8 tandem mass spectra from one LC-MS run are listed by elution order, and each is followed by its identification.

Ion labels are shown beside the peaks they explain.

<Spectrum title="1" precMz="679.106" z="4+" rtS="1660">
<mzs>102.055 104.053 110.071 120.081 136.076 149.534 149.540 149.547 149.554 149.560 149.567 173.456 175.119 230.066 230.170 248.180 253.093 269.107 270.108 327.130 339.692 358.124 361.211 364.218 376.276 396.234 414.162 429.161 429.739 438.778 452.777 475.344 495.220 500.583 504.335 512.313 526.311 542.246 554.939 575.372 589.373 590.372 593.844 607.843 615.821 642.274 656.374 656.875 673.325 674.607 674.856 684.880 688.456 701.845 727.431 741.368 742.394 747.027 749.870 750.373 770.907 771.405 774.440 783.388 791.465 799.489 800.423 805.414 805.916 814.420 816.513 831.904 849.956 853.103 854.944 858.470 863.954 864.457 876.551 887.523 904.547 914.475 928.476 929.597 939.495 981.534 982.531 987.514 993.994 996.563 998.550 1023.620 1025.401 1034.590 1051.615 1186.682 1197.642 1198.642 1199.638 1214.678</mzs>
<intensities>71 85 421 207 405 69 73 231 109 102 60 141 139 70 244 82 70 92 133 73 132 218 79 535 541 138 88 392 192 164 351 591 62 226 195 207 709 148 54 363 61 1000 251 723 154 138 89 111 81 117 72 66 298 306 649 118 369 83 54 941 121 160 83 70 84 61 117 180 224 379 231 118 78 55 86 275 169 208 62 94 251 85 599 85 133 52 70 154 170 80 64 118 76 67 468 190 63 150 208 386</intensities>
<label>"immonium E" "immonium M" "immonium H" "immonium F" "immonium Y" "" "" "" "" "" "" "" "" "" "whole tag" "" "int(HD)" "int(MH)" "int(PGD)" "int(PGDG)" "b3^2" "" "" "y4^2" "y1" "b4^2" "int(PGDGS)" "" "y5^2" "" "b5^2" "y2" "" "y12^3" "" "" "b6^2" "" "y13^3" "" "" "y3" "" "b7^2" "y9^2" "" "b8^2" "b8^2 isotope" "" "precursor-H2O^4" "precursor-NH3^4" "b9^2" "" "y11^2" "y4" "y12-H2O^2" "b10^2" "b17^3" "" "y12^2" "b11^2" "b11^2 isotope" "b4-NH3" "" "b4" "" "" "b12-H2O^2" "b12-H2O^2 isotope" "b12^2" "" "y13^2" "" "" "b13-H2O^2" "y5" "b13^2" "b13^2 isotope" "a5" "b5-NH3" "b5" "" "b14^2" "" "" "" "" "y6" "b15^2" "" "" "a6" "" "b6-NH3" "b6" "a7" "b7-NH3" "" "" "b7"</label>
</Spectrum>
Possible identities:
* (tmt)-RYELLFYPGDGSVEMHDVK(tmt) (0.99)
Elemental formula: C118[13C]8H191N27[15N]2O35S; Backbone bonds with an ion: 16 of 18; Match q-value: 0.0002

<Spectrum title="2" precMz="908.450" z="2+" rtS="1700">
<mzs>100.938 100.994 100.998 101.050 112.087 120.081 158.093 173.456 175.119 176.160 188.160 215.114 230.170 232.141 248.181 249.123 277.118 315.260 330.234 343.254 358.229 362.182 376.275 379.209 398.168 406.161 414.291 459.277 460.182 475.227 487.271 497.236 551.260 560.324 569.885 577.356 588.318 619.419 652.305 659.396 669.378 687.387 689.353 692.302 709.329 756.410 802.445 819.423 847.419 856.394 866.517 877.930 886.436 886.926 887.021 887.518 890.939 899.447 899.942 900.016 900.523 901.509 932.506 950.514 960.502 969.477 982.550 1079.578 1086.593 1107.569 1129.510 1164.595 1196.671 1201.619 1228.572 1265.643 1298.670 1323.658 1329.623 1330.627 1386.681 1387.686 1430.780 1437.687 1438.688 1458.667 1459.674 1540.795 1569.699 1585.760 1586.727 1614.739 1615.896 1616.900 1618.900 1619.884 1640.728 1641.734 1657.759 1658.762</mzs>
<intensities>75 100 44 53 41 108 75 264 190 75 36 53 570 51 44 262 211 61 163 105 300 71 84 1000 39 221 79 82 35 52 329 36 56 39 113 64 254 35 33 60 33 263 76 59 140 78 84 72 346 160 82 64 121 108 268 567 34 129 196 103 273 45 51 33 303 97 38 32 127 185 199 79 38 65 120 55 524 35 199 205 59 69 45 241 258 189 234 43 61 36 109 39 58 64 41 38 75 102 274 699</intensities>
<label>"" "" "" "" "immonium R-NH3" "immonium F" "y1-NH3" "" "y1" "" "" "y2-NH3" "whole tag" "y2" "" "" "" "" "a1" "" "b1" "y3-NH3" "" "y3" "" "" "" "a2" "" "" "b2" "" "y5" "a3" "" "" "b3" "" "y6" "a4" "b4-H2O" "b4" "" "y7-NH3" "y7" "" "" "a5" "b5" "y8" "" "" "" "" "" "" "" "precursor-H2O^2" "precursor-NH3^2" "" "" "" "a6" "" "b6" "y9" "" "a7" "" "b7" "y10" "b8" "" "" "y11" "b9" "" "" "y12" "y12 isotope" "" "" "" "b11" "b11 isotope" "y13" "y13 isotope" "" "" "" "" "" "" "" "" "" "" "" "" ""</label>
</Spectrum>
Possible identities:
* (tmt)-QETVC(cam)IFGTGDFGR (0.99)
Elemental formula: C76[13C]4H123N20[15N]O25S; Backbone bonds with an ion: 12 of 13; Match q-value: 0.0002

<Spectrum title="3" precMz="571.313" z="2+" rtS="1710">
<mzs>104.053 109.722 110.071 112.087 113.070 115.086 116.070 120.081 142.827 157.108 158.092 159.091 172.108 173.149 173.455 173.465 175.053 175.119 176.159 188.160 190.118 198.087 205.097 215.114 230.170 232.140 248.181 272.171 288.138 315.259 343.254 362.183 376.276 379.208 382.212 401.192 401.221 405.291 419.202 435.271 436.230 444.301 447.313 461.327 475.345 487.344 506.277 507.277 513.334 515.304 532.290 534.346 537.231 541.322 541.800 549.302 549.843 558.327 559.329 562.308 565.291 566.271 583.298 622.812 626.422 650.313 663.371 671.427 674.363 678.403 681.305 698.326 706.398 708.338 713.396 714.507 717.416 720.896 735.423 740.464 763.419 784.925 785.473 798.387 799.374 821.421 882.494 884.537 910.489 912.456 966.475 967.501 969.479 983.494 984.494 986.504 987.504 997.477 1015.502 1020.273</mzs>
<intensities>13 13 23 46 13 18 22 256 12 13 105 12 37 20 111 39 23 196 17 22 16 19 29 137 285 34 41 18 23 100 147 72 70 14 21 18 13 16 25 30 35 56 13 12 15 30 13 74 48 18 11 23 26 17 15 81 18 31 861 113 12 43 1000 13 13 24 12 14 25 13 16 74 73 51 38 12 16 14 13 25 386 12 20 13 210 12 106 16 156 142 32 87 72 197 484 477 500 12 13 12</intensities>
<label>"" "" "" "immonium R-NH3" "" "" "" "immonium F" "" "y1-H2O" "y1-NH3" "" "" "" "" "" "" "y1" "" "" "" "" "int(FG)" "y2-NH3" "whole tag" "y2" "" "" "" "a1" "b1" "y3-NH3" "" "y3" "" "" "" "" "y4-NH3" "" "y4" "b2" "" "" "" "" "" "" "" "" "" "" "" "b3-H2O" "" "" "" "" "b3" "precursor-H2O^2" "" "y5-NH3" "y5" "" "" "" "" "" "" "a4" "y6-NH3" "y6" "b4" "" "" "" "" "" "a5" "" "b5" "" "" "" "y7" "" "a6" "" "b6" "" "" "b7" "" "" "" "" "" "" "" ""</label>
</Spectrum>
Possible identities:
* (tmt)-LTDFGFGR (0.99)
Elemental formula: C50[13C]4H81N12[15N]O14; Backbone bonds with an ion: 7 of 7; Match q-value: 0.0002

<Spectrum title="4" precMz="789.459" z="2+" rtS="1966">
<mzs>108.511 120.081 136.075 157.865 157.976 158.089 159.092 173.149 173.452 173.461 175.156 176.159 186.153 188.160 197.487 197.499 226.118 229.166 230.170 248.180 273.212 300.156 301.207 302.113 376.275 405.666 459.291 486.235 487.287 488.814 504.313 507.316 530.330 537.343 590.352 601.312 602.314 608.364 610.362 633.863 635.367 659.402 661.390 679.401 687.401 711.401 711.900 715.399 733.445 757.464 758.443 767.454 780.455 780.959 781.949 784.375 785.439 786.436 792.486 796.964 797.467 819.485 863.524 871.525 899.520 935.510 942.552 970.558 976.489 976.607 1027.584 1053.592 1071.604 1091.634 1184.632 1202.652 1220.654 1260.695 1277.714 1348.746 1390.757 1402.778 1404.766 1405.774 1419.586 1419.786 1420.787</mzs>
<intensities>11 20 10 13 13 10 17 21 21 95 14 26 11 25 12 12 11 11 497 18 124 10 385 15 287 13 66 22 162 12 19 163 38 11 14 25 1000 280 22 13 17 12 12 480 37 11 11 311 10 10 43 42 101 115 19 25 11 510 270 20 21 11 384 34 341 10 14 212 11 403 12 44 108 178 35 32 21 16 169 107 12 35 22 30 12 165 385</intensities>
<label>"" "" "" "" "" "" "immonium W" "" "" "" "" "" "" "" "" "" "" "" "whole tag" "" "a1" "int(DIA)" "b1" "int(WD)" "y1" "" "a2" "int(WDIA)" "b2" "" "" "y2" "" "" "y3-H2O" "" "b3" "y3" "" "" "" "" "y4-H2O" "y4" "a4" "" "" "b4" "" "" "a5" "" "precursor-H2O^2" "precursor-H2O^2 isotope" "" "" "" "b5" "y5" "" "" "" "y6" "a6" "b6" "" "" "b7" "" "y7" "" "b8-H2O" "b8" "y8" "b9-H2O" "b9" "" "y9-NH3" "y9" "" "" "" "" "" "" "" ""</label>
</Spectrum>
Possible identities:
* (tmt)-AWDIAIATMK(tmt) (0.99)
Elemental formula: C67[13C]8H122N14[15N]2O18S; Backbone bonds with an ion: 9 of 9; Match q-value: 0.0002

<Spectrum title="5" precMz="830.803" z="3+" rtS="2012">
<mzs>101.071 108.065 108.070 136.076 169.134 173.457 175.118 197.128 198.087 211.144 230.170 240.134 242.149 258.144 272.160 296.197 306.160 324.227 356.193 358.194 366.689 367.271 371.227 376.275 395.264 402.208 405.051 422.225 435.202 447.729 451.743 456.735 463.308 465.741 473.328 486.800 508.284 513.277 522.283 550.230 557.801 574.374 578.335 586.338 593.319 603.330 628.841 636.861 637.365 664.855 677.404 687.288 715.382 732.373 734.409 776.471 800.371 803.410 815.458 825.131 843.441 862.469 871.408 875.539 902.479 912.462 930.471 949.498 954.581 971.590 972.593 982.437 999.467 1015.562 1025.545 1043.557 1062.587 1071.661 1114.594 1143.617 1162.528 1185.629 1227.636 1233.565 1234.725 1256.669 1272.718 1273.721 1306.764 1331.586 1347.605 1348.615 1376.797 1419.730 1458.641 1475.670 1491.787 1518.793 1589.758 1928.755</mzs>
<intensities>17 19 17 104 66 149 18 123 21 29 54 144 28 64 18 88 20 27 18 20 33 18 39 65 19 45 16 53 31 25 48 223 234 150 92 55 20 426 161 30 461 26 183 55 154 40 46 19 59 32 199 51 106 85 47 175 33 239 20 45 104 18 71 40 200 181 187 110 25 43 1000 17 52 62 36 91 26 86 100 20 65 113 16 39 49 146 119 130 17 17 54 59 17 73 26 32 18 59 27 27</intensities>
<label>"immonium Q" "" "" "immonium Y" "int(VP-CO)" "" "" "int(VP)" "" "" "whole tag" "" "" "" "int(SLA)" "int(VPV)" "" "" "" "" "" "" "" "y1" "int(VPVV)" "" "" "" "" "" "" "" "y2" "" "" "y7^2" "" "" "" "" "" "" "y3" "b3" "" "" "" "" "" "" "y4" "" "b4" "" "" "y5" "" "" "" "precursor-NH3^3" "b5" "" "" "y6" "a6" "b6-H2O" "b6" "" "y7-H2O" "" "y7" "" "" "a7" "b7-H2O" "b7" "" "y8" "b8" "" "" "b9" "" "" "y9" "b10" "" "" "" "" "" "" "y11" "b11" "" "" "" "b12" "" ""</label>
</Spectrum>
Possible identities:
* (tmt)-QDLEQSLAAAYVPVVVDSK(tmt) (0.99)
Elemental formula: C106[13C]8H186N24[15N]2O35; Backbone bonds with an ion: 16 of 18; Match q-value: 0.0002

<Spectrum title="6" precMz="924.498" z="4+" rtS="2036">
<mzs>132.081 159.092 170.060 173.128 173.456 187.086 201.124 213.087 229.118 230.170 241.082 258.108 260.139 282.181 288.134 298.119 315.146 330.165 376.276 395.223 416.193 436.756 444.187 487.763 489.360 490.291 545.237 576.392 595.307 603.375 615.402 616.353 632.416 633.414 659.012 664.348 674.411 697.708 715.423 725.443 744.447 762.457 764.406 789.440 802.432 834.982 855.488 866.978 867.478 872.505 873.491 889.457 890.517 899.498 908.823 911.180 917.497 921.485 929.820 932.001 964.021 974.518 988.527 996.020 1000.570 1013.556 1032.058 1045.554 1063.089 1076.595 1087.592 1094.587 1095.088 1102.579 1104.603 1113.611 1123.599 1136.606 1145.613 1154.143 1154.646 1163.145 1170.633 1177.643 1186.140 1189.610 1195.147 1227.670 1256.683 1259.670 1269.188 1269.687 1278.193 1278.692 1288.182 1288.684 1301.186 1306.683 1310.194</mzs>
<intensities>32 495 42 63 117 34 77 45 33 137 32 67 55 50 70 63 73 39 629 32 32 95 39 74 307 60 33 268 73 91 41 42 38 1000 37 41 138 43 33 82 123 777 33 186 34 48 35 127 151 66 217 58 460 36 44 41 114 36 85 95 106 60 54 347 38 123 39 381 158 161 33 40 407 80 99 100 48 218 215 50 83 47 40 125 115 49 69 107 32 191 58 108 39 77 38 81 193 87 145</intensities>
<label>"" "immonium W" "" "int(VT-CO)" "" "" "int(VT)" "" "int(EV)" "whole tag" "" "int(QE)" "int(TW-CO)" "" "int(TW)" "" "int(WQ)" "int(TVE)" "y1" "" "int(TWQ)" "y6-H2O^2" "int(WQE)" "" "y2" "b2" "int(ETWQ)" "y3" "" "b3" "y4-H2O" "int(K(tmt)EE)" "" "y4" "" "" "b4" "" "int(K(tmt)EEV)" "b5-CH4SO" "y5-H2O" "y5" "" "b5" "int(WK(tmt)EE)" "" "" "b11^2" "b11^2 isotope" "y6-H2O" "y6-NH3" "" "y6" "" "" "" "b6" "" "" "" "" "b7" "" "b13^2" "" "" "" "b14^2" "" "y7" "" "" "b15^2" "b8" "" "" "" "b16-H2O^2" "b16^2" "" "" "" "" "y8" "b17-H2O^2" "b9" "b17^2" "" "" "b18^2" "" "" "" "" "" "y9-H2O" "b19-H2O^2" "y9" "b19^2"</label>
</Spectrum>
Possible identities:
* (tmt)-M(ox)LLADQGQSWK(tmt)EEVVTVETWQEGSLK(tmt) (0.99)
Elemental formula: C156[13C]12H267N36[15N]3O51S; Backbone bonds with an ion: 22 of 25; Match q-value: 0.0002

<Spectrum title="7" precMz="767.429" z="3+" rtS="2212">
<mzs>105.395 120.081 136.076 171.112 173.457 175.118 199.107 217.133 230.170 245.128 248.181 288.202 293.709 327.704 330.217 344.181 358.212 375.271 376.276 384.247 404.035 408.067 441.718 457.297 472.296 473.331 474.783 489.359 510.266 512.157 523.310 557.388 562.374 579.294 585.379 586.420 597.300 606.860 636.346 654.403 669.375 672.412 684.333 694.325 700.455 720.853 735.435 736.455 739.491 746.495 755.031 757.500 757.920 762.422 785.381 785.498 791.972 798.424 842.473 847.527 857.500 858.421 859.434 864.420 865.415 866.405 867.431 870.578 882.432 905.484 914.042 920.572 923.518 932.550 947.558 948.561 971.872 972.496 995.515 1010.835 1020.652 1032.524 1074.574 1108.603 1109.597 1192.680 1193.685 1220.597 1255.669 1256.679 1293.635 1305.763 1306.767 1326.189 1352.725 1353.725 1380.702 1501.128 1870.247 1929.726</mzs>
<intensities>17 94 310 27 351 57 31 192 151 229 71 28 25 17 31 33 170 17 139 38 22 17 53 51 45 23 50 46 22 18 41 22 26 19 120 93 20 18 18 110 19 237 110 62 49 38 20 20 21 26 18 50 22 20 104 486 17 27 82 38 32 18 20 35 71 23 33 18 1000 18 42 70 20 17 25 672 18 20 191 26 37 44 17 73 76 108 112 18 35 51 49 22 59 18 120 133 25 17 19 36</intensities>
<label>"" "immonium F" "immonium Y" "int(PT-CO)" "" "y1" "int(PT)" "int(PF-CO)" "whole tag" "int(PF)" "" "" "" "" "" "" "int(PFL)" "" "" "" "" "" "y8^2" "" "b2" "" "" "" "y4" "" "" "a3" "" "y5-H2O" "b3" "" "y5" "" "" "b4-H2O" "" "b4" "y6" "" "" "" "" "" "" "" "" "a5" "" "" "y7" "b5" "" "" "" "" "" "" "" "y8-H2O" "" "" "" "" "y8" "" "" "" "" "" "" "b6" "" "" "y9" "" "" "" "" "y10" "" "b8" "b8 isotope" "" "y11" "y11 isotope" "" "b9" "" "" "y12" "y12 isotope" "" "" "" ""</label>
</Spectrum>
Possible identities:
* (tmt)-ELISLYPFLLPTSSSFTR (0.99)
Elemental formula: C106[13C]4H171N22[15N]O30; Backbone bonds with an ion: 14 of 17; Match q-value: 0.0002

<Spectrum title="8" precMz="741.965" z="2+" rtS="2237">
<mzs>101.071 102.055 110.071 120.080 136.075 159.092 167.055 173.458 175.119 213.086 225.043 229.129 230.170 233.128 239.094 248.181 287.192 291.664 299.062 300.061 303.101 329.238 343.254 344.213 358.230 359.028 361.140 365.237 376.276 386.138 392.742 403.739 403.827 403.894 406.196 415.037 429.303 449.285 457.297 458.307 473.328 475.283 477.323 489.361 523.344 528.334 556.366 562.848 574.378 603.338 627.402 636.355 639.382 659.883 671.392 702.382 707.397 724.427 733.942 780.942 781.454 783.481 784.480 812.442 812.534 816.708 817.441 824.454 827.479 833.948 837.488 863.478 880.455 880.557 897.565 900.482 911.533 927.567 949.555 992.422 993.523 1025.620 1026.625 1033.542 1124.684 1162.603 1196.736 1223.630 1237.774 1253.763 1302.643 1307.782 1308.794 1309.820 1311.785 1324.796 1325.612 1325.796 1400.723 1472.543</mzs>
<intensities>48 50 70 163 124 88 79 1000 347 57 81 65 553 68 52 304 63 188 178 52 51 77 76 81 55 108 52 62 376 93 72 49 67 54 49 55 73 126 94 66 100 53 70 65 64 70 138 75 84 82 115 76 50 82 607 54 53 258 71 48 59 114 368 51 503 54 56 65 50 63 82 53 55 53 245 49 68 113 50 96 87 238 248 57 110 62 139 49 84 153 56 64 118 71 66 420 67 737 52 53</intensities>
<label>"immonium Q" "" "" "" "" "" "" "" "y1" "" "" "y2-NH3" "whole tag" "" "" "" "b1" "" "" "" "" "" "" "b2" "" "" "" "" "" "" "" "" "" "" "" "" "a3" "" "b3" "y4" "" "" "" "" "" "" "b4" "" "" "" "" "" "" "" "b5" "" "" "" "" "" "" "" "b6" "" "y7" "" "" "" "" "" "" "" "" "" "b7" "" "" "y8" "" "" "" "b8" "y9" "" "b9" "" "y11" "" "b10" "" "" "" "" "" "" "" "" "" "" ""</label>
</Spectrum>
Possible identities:
* (tmt)-GGLVDLLQVLAR (0.99)
Elemental formula: C64[13C]4H120N17[15N]O18; Backbone bonds with an ion: 11 of 11; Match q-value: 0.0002

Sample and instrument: In terms of species, the sample is from Homo sapiens. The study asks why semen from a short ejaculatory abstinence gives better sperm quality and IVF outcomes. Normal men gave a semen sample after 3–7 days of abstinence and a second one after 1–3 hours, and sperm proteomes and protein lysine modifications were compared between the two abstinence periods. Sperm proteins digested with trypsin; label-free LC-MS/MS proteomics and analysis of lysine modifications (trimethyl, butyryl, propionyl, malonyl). The sample: material: sperm from semen; clinical group: normal. Proteolysis was carried out with trypsin. Fragmentation: HCD; instrument: Orbitrap Fusion.